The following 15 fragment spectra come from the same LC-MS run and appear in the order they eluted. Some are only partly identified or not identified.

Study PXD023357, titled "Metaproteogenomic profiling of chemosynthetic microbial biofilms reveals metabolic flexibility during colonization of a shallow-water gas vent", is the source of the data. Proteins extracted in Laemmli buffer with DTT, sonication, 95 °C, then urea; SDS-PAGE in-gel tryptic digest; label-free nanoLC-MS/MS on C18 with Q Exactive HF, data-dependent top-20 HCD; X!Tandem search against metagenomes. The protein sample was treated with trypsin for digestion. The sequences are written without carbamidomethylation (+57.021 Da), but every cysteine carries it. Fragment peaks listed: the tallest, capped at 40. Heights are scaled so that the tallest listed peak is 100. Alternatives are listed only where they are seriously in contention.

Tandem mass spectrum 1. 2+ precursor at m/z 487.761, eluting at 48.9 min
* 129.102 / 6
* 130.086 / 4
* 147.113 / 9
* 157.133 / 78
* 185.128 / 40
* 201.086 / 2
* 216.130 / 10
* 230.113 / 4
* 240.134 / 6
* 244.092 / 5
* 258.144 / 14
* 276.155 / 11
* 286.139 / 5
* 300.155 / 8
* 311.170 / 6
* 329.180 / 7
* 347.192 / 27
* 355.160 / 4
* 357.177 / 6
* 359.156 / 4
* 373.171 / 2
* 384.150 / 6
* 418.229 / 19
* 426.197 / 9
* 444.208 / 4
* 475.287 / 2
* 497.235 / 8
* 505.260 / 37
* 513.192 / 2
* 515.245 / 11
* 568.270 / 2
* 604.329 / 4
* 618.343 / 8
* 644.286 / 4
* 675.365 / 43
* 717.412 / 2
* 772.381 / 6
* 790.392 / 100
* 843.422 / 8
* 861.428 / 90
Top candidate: IADGLSAAEK, 0.99
Chemical formula: C41H71N11O16; Monoisotopic mass: 973.5080 Da; Backbone bonds with an ion: 9 of 9
Fragment matches:
* 129.102 / 6 y1-H2O
* 130.086 / 4 y1-NH3
* 147.113 / 9 y1
* 157.133 / 78 a2
* 185.128 / 40 b2
* 201.086 / 2 AE internal
* 216.130 / 10 ?
* 230.113 / 4 SAA internal
* 240.134 / 6 ?
* 244.092 / 5 ADG internal
* 258.144 / 14 y2-H2O
* 276.155 / 11 y2
* 286.139 / 5 DGL internal
* 300.155 / 8 b3
* 311.170 / 6 ?
* 329.180 / 7 y3-H2O
* 347.192 / 27 y3
* 355.160 / 4 ?
* 357.177 / 6 b4
* 359.156 / 4 SAAE internal
* 373.171 / 2 DGLS internal
* 384.150 / 6 ?
* 418.229 / 19 y4
* 426.197 / 9 ?
* 444.208 / 4 ?
* 475.287 / 2 ?
* 497.235 / 8 ?
* 505.260 / 37 y5
* 513.192 / 2 ?
* 515.245 / 11 ?
* 568.270 / 2 ?
* 604.329 / 4 ?
* 618.343 / 8 y6
* 644.286 / 4 ?
* 675.365 / 43 y7
* 717.412 / 2 ?
* 772.381 / 6 y8-H2O
* 790.392 / 100 y8
* 843.422 / 8 y9-H2O
* 861.428 / 90 y9

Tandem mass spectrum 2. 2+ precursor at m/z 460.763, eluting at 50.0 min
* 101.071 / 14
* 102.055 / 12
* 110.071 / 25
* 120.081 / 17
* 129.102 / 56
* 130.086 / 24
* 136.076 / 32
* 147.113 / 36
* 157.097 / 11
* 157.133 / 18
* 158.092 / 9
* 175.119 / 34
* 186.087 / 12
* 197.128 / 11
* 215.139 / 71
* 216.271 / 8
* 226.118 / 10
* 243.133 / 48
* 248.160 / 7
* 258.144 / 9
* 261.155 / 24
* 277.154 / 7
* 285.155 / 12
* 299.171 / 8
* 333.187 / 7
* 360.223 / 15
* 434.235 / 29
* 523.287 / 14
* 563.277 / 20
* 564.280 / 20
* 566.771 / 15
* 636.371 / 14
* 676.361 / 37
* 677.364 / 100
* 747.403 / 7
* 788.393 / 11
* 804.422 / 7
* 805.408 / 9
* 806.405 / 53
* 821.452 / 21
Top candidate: VGQLYVNK, 0.99
Chemical formula: C42H69N11O12; Monoisotopic mass: 919.5127 Da; Backbone bonds with an ion: 7 of 7
Fragment matches:
* 101.071 / 14 immonium Q
* 102.055 / 12 ?
* 110.071 / 25 ?
* 120.081 / 17 ?
* 129.102 / 56 a2
* 130.086 / 24 y1-NH3
* 136.076 / 32 immonium Y
* 147.113 / 36 y1
* 157.097 / 11 b2
* 157.133 / 18 ?
* 158.092 / 9 ?
* 175.119 / 34 ?
* 186.087 / 12 ?
* 197.128 / 11 ?
* 215.139 / 71 ?
* 216.271 / 8 ?
* 226.118 / 10 ?
* 243.133 / 48 ?
* 248.160 / 7 ?
* 258.144 / 9 ?
* 261.155 / 24 y2
* 277.154 / 7 ?
* 285.155 / 12 b3
* 299.171 / 8 GQL internal
* 333.187 / 7 ?
* 360.223 / 15 y3
* 434.235 / 29 ?
* 523.287 / 14 y4
* 563.277 / 20 ?
* 564.280 / 20 ?
* 566.771 / 15 ?
* 636.371 / 14 y5
* 676.361 / 37 ?
* 677.364 / 100 ?
* 747.403 / 7 y6-NH3
* 788.393 / 11 ?
* 804.422 / 7 y7-NH3
* 805.408 / 9 ?
* 806.405 / 53 ?
* 821.452 / 21 y7

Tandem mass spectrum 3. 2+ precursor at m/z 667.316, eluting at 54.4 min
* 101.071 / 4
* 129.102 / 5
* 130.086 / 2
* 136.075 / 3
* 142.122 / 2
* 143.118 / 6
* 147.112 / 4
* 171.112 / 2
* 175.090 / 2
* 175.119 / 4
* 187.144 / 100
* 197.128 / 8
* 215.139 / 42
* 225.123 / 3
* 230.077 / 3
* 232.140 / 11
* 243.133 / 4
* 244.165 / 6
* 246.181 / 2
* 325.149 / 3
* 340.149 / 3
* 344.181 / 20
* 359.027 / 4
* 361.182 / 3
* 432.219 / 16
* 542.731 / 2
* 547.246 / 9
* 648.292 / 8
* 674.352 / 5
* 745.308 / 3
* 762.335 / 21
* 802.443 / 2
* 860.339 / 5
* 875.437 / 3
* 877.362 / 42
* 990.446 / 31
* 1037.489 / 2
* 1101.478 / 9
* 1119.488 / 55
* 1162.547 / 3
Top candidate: TIEIDNTDAEGR, 0.99
Chemical formula: C53H88N16O24; Monoisotopic mass: 1332.6157 Da; Backbone bonds with an ion: 10 of 11
Fragment matches:
* 101.071 / 4 ?
* 129.102 / 5 ?
* 130.086 / 2 ?
* 136.075 / 3 ?
* 142.122 / 2 ?
* 143.118 / 6 ?
* 147.112 / 4 ?
* 171.112 / 2 ?
* 175.090 / 2 ?
* 175.119 / 4 y1
* 187.144 / 100 a2
* 197.128 / 8 b2-H2O
* 215.139 / 42 b2
* 225.123 / 3 IE-H2O internal
* 230.077 / 3 DN internal
* 232.140 / 11 y2
* 243.133 / 4 IE internal
* 244.165 / 6 ?
* 246.181 / 2 ?
* 325.149 / 3 ?
* 340.149 / 3 ?
* 344.181 / 20 b3
* 359.027 / 4 ?
* 361.182 / 3 y3
* 432.219 / 16 y4
* 542.731 / 2 ?
* 547.246 / 9 y5
* 648.292 / 8 y6
* 674.352 / 5 ?
* 745.308 / 3 y7-NH3
* 762.335 / 21 y7
* 802.443 / 2 ?
* 860.339 / 5 y8-NH3
* 875.437 / 3 ?
* 877.362 / 42 y8
* 990.446 / 31 y9
* 1037.489 / 2 ?
* 1101.478 / 9 y10-H2O
* 1119.488 / 55 y10
* 1162.547 / 3 ?

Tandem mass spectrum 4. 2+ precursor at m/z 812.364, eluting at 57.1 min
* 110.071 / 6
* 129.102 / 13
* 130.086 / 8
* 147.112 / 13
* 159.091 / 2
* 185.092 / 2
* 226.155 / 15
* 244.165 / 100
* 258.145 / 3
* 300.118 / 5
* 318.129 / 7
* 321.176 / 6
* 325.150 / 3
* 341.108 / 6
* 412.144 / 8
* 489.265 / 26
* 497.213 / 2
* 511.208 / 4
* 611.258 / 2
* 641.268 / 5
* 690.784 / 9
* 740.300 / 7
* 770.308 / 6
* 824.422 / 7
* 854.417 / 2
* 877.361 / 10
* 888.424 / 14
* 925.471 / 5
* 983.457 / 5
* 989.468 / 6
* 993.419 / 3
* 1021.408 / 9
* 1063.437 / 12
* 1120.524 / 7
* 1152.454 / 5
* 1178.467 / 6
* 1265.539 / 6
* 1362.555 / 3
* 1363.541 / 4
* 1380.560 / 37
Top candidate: TTDWHENHMLDPK, 0.99
Chemical formula: C70H102N20O23S; Monoisotopic mass: 1622.7147 Da; Backbone bonds with an ion: 9 of 12
Fragment matches:
* 110.071 / 6 immonium H
* 129.102 / 13 y1-H2O
* 130.086 / 8 y1-NH3
* 147.112 / 13 y1
* 159.091 / 2 immonium W
* 185.092 / 2 b2-H2O
* 226.155 / 15 y2-H2O
* 244.165 / 100 y2
* 258.145 / 3 ?
* 300.118 / 5 b3-H2O
* 318.129 / 7 b3
* 321.176 / 6 ?
* 325.150 / 3 ?
* 341.108 / 6 ?
* 412.144 / 8 ?
* 489.265 / 26 ?
* 497.213 / 2 HMLD internal
* 511.208 / 4 b8++
* 611.258 / 2 ?
* 641.268 / 5 b5
* 690.784 / 9 b11++
* 740.300 / 7 ?
* 770.308 / 6 b6
* 824.422 / 7 ?
* 854.417 / 2 y7
* 877.361 / 10 ?
* 888.424 / 14 ?
* 925.471 / 5 ?
* 983.457 / 5 y8
* 989.468 / 6 ?
* 993.419 / 3 a8
* 1021.408 / 9 b8
* 1063.437 / 12 ?
* 1120.524 / 7 y9
* 1152.454 / 5 b9
* 1178.467 / 6 ?
* 1265.539 / 6 b10
* 1362.555 / 3 b11-H2O
* 1363.541 / 4 b11-NH3
* 1380.560 / 37 b11

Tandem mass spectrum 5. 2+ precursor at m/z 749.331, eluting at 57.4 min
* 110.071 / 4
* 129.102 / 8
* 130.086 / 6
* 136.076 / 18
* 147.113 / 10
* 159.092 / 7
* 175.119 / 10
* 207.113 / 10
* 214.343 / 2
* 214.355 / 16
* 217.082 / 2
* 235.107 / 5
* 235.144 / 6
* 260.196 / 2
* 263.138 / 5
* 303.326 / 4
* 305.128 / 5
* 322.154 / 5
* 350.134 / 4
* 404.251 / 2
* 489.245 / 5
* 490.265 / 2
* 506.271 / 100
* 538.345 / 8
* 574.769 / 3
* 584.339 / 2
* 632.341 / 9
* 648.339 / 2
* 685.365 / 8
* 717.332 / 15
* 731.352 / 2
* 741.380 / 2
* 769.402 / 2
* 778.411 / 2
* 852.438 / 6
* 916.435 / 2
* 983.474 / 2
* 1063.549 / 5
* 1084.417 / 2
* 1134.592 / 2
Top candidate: no confident match

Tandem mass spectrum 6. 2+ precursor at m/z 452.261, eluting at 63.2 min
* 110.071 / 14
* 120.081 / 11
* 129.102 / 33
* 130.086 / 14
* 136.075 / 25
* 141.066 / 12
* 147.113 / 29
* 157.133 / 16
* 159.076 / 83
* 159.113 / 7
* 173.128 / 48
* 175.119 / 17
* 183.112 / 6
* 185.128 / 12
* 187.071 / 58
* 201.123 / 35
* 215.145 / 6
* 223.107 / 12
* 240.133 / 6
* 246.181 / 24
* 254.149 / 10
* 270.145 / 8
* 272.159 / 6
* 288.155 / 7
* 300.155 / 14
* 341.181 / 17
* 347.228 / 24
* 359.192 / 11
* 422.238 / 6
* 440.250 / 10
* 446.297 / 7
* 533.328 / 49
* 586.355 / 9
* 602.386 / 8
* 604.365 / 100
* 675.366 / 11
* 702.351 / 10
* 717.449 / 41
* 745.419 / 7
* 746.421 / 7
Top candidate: DALASVTVK, 0.99
Chemical formula: C39H70N10O14; Monoisotopic mass: 902.5073 Da; Backbone bonds with an ion: 7 of 8
Fragment matches:
* 110.071 / 14 ?
* 120.081 / 11 ?
* 129.102 / 33 y1-H2O
* 130.086 / 14 y1-NH3
* 136.075 / 25 ?
* 141.066 / 12 ?
* 147.113 / 29 y1
* 157.133 / 16 AL-CO internal
* 159.076 / 83 a2
* 159.113 / 7 ?
* 173.128 / 48 VT-CO internal
* 175.119 / 17 ?
* 183.112 / 6 VT-H2O internal
* 185.128 / 12 AL internal
* 187.071 / 58 b2
* 201.123 / 35 VT internal
* 215.145 / 6 ?
* 223.107 / 12 ?
* 240.133 / 6 ?
* 246.181 / 24 y2
* 254.149 / 10 ?
* 270.145 / 8 SVT-H2O internal
* 272.159 / 6 a3
* 288.155 / 7 SVT internal
* 300.155 / 14 b3
* 341.181 / 17 ?
* 347.228 / 24 y3
* 359.192 / 11 ASVT internal
* 422.238 / 6 ?
* 440.250 / 10 ?
* 446.297 / 7 y4
* 533.328 / 49 y5
* 586.355 / 9 y6-H2O
* 602.386 / 8 ?
* 604.365 / 100 y6
* 675.366 / 11 ?
* 702.351 / 10 ?
* 717.449 / 41 y7
* 745.419 / 7 ?
* 746.421 / 7 ?

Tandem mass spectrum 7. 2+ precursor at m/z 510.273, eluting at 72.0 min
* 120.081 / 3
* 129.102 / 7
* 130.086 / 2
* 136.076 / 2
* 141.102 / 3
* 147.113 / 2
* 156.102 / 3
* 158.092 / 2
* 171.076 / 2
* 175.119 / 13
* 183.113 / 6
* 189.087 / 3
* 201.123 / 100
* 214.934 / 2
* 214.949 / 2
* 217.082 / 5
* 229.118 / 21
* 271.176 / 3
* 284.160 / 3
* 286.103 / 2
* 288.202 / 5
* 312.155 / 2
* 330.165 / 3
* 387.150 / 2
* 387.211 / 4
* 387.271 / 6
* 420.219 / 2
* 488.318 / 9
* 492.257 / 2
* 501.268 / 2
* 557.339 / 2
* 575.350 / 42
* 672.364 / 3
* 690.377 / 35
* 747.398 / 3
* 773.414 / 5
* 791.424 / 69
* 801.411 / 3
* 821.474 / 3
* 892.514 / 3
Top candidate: DLTDSTVLR, 0.99
Chemical formula: C42H74N12O17; Monoisotopic mass: 1018.5295 Da; Backbone bonds with an ion: 7 of 8
Fragment matches:
* 120.081 / 3 ?
* 129.102 / 7 ?
* 130.086 / 2 ?
* 136.076 / 2 ?
* 141.102 / 3 ?
* 147.113 / 2 ?
* 156.102 / 3 ?
* 158.092 / 2 y1-NH3
* 171.076 / 2 ST-H2O internal
* 175.119 / 13 y1
* 183.113 / 6 ?
* 189.087 / 3 ST internal
* 201.123 / 100 a2
* 214.934 / 2 ?
* 214.949 / 2 ?
* 217.082 / 5 TD internal
* 229.118 / 21 b2
* 271.176 / 3 y2-NH3
* 284.160 / 3 ?
* 286.103 / 2 ?
* 288.202 / 5 y2
* 312.155 / 2 b3-H2O
* 330.165 / 3 b3
* 387.150 / 2 ?
* 387.211 / 4 y7-H2O++
* 387.271 / 6 y3
* 420.219 / 2 ?
* 488.318 / 9 y4
* 492.257 / 2 ?
* 501.268 / 2 prec-H2O++
* 557.339 / 2 y5-H2O
* 575.350 / 42 y5
* 672.364 / 3 y6-H2O
* 690.377 / 35 y6
* 747.398 / 3 ?
* 773.414 / 5 y7-H2O
* 791.424 / 69 y7
* 801.411 / 3 ?
* 821.474 / 3 ?
* 892.514 / 3 ?

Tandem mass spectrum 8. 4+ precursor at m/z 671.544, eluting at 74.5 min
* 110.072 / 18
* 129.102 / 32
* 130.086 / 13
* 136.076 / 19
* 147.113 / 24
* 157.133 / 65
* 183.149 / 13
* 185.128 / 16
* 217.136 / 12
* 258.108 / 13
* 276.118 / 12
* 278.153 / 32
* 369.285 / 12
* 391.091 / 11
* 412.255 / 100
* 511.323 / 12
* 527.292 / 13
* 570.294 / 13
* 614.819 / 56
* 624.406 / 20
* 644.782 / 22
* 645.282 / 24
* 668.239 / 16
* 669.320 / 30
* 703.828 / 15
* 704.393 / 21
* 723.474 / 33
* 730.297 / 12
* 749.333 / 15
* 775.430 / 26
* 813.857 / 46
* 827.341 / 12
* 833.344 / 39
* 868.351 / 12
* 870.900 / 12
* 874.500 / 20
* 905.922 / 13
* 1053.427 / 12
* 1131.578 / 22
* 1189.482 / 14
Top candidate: no reliable match

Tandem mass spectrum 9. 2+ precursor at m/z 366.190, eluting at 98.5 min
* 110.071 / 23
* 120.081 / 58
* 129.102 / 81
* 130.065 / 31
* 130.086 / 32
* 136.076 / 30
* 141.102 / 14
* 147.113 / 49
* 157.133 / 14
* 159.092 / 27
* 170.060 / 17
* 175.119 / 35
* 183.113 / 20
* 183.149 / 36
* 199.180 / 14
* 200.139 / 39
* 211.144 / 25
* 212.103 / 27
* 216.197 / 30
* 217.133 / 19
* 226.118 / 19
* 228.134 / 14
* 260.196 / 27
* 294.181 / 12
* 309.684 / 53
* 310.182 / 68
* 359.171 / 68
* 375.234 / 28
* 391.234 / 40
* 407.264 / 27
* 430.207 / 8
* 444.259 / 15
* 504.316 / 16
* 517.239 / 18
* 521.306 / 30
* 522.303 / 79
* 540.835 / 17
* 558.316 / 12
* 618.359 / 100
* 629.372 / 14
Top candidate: none found

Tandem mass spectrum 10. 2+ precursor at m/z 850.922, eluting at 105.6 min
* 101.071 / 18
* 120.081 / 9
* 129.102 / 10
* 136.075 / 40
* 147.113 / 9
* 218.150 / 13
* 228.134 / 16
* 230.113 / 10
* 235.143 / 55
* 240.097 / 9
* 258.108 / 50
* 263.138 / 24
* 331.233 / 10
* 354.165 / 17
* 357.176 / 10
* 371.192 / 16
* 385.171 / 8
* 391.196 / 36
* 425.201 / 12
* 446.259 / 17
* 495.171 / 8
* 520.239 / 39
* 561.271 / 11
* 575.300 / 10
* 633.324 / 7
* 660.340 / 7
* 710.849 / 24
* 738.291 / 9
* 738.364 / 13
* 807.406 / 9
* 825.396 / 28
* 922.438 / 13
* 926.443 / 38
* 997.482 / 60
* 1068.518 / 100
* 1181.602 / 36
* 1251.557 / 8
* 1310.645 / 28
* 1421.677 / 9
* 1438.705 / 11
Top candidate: no peptide assigned

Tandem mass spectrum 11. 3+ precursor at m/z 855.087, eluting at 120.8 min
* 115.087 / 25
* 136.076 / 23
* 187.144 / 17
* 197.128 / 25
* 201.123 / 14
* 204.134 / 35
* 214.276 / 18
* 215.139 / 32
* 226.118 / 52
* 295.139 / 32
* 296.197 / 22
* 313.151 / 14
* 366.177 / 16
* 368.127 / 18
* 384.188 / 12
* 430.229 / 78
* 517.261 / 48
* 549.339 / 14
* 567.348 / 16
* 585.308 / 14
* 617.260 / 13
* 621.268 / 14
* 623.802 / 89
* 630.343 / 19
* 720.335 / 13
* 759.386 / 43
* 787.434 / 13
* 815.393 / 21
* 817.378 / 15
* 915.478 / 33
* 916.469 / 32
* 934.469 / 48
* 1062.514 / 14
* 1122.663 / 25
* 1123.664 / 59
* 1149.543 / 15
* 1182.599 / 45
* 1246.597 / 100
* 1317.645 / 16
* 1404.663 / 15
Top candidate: ITVGPVGYM[Oxidation]PQSAPSM[Oxidation]GVELSPEGK, 0.99
Chemical formula: C111H179N27O38S2; Monoisotopic mass: 2562.2346 Da; Backbone bonds with an ion: 14 of 24
Fragment matches:
* 115.087 / 25 ?
* 136.076 / 23 immonium Y
* 187.144 / 17 a2
* 197.128 / 25 b2-H2O
* 201.123 / 14 TV internal
* 204.134 / 35 y2
* 214.276 / 18 ?
* 215.139 / 32 b2
* 226.118 / 52 PQ internal
* 295.139 / 32 PQS-H2O internal
* 296.197 / 22 b3-H2O
* 313.151 / 14 PQS internal
* 366.177 / 16 ?
* 368.127 / 18 GYM[Oxidation] internal
* 384.188 / 12 PQSA internal
* 430.229 / 78 y4
* 517.261 / 48 y5
* 549.339 / 14 b6-H2O
* 567.348 / 16 b6
* 585.308 / 14 ?
* 617.260 / 13 PSM[Oxidation]GVE internal
* 621.268 / 14 ?
* 623.802 / 89 y12++
* 630.343 / 19 y6
* 720.335 / 13 ?
* 759.386 / 43 y7
* 787.434 / 13 b8
* 815.393 / 21 y16++
* 817.378 / 15 ?
* 915.478 / 33 y9
* 916.469 / 32 ?
* 934.469 / 48 b9
* 1062.514 / 14 y10
* 1122.663 / 25 ?
* 1123.664 / 59 ?
* 1149.543 / 15 y11
* 1182.599 / 45 y12-CH4SO
* 1246.597 / 100 ?
* 1317.645 / 16 b13
* 1404.663 / 15 y14

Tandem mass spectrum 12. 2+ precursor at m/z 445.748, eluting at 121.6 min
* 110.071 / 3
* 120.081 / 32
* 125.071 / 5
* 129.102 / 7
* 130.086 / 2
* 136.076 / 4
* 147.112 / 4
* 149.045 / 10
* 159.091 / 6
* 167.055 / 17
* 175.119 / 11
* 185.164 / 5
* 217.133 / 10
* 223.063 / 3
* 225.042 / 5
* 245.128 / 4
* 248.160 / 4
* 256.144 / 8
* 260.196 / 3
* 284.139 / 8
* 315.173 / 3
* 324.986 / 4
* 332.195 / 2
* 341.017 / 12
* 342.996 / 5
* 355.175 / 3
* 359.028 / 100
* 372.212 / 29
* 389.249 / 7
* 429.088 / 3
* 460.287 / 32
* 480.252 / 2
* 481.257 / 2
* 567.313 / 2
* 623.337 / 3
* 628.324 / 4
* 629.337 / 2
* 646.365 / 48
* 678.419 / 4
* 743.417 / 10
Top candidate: FPWALTR, 0.90
Chemical formula: C44H63N11O9; Monoisotopic mass: 889.4810 Da; Backbone bonds with an ion: 5 of 6
Fragment matches:
* 110.071 / 3 ?
* 120.081 / 32 immonium F
* 125.071 / 5 ?
* 129.102 / 7 ?
* 130.086 / 2 ?
* 136.076 / 4 ?
* 147.112 / 4 ?
* 149.045 / 10 ?
* 159.091 / 6 immonium W
* 167.055 / 17 ?
* 175.119 / 11 y1
* 185.164 / 5 ?
* 217.133 / 10 a2
* 223.063 / 3 ?
* 225.042 / 5 ?
* 245.128 / 4 b2
* 248.160 / 4 ?
* 256.144 / 8 PW-CO internal
* 260.196 / 3 ?
* 284.139 / 8 PW internal
* 315.173 / 3 y5-NH3++
* 324.986 / 4 ?
* 332.195 / 2 ?
* 341.017 / 12 ?
* 342.996 / 5 ?
* 355.175 / 3 PWA internal
* 359.028 / 100 ?
* 372.212 / 29 y6++
* 389.249 / 7 y3
* 429.088 / 3 ?
* 460.287 / 32 y4
* 480.252 / 2 ?
* 481.257 / 2 ?
* 567.313 / 2 ?
* 623.337 / 3 ?
* 628.324 / 4 ?
* 629.337 / 2 y5-NH3
* 646.365 / 48 y5
* 678.419 / 4 ?
* 743.417 / 10 y6

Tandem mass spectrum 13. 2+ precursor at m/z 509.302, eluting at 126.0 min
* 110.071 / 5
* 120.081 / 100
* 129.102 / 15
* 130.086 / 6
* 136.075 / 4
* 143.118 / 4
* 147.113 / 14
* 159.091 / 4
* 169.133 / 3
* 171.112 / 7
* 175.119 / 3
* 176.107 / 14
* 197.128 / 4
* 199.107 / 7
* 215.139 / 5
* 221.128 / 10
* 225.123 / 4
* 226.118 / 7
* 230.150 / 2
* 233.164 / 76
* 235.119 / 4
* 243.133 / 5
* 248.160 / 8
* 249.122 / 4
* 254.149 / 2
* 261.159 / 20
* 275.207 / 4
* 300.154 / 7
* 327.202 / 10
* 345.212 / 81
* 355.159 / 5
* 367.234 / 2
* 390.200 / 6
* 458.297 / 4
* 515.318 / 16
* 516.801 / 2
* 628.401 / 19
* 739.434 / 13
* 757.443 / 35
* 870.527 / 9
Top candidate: FLELGLPTK, 0.99
Chemical formula: C49H80N10O13; Monoisotopic mass: 1016.5906 Da; Backbone bonds with an ion: 8 of 8
Fragment matches:
* 110.071 / 5 ?
* 120.081 / 100 immonium F
* 129.102 / 15 y1-H2O
* 130.086 / 6 y1-NH3
* 136.075 / 4 ?
* 143.118 / 4 LG-CO internal
* 147.113 / 14 y1
* 159.091 / 4 ?
* 169.133 / 3 ?
* 171.112 / 7 LG internal
* 175.119 / 3 ?
* 176.107 / 14 ?
* 197.128 / 4 ?
* 199.107 / 7 PT internal
* 215.139 / 5 LE-CO internal
* 221.128 / 10 ?
* 225.123 / 4 LE-H2O internal
* 226.118 / 7 ?
* 230.150 / 2 y2-H2O
* 233.164 / 76 a2
* 235.119 / 4 ?
* 243.133 / 5 LE internal
* 248.160 / 8 y2
* 249.122 / 4 ?
* 254.149 / 2 ?
* 261.159 / 20 b2
* 275.207 / 4 ?
* 300.154 / 7 ELG internal
* 327.202 / 10 y3-H2O
* 345.212 / 81 y3
* 355.159 / 5 ?
* 367.234 / 2 ?
* 390.200 / 6 b3
* 458.297 / 4 y4
* 515.318 / 16 y5
* 516.801 / 2 ?
* 628.401 / 19 y6
* 739.434 / 13 y7-H2O
* 757.443 / 35 y7
* 870.527 / 9 y8

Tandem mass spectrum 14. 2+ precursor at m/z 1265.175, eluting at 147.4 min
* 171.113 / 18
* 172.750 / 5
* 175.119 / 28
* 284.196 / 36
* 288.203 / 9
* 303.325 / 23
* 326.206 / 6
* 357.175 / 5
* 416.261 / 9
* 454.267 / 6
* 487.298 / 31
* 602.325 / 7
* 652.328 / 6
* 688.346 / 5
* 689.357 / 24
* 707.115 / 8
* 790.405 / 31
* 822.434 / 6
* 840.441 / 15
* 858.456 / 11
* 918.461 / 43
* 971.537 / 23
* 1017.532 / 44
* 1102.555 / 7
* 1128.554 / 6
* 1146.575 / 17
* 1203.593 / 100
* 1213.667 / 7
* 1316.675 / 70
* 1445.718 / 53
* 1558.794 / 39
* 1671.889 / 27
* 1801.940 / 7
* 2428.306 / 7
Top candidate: VAILSTGSELLELGEVQTSDAQIR, 0.99
Chemical formula: C108H185N29O40; Monoisotopic mass: 2528.3334 Da; Backbone bonds with an ion: 17 of 23
Fragment matches:
* 171.113 / 18 b2
* 172.750 / 5 ?
* 175.119 / 28 y1
* 284.196 / 36 b3
* 288.203 / 9 y2
* 303.325 / 23 ?
* 326.206 / 6 ?
* 357.175 / 5 EVQ internal
* 416.261 / 9 y3
* 454.267 / 6 ?
* 487.298 / 31 y4
* 602.325 / 7 y5
* 652.328 / 6 ?
* 688.346 / 5 ?
* 689.357 / 24 y6
* 707.115 / 8 ?
* 790.405 / 31 y7
* 822.434 / 6 ?
* 840.441 / 15 b9-H2O
* 858.456 / 11 b9
* 918.461 / 43 y8
* 971.537 / 23 b10
* 1017.532 / 44 y9
* 1102.555 / 7 ?
* 1128.554 / 6 y10-H2O
* 1146.575 / 17 y10
* 1203.593 / 100 y11
* 1213.667 / 7 b12
* 1316.675 / 70 y12
* 1445.718 / 53 y13
* 1558.794 / 39 y14
* 1671.889 / 27 y15
* 1801.940 / 7 ?
* 2428.306 / 7 ?

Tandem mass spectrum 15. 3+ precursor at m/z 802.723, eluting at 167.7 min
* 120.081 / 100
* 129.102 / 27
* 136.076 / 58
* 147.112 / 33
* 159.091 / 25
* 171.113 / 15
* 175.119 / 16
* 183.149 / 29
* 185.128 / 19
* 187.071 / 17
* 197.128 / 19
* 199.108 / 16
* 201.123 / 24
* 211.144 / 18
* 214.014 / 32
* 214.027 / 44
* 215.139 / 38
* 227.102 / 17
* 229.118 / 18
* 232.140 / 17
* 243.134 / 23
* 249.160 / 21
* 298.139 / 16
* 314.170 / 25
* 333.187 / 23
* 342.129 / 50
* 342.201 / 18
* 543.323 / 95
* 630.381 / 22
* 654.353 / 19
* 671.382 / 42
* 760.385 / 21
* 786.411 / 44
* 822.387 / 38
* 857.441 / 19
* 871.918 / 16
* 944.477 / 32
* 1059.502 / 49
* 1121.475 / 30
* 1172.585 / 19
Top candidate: LAFAEEVMDDILDSADQPLTGR, 0.99
Chemical formula: C103H164N26O38S; Monoisotopic mass: 2405.1421 Da; Backbone bonds with an ion: 13 of 21
Fragment matches:
* 120.081 / 100 immonium F
* 129.102 / 27 ?
* 136.076 / 58 ?
* 147.112 / 33 ?
* 159.091 / 25 ?
* 171.113 / 15 ?
* 175.119 / 16 y1
* 183.149 / 29 PL-CO internal
* 185.128 / 19 b2
* 187.071 / 17 AD internal
* 197.128 / 19 LT-H2O internal
* 199.108 / 16 ?
* 201.123 / 24 EV-CO internal
* 211.144 / 18 PL internal
* 214.014 / 32 ?
* 214.027 / 44 ?
* 215.139 / 38 LT internal
* 227.102 / 17 ?
* 229.118 / 18 EV internal
* 232.140 / 17 y2
* 243.134 / 23 ?
* 249.160 / 21 ?
* 298.139 / 16 ?
* 314.170 / 25 ?
* 333.187 / 23 y3
* 342.129 / 50 ?
* 342.201 / 18 DIL internal
* 543.323 / 95 y5
* 630.381 / 22 ?
* 654.353 / 19 y6-NH3
* 671.382 / 42 y6
* 760.385 / 21 b7
* 786.411 / 44 y7
* 822.387 / 38 ?
* 857.441 / 19 y8
* 871.918 / 16 ?
* 944.477 / 32 y9
* 1059.502 / 49 y10
* 1121.475 / 30 b10
* 1172.585 / 19 y11